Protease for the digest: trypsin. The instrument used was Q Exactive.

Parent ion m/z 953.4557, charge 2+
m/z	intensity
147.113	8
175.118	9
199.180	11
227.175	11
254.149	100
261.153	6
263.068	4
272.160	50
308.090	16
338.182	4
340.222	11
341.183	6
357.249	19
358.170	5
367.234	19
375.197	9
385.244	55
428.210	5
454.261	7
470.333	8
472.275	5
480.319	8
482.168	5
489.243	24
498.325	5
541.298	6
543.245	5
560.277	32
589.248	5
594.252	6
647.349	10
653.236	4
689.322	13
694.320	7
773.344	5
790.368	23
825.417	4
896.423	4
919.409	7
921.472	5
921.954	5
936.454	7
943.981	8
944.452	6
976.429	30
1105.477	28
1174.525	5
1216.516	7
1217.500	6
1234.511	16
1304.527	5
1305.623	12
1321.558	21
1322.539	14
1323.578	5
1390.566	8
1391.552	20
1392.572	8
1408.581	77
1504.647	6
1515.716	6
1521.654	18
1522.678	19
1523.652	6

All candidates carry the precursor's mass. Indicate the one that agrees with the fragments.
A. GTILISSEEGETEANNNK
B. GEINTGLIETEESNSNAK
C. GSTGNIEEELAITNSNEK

A; GTILISSEEGETEANNNK. The matched b and y ions number 17 for A, 1 for B and 1 for C.

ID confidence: 99%
Fragment assignments: 147.113 y_1 | 199.180 int(IL-28) | 227.175 int(IL) | 254.149 b_3-18 | 261.153 y_2 | 272.160 b_3 | 357.249 a_4 | 358.170 y_3-17 | 367.234 b_4-18 | 375.197 y_3 | 385.244 b_4 | 470.333 a_5 | 480.319 b_5-18 | 489.243 y_4 | 498.325 b_5 | 543.245 y_5-17 | 560.277 y_5 | 689.322 y_6 | 773.344 y_7-17 | 790.368 y_7 | 919.409 y_8 | 944.452 p-18^2 | 976.429 y_9 | 1105.477 y_10 | 1216.516 y_11-18 | 1217.500 y_11-17 | 1234.511 y_11 | 1304.527 y_12-17 | 1321.558 y_12 | 1390.566 y_13-18 | 1391.552 y_13-17 | 1408.581 y_13 | 1504.647 y_14-17 | 1521.654 y_14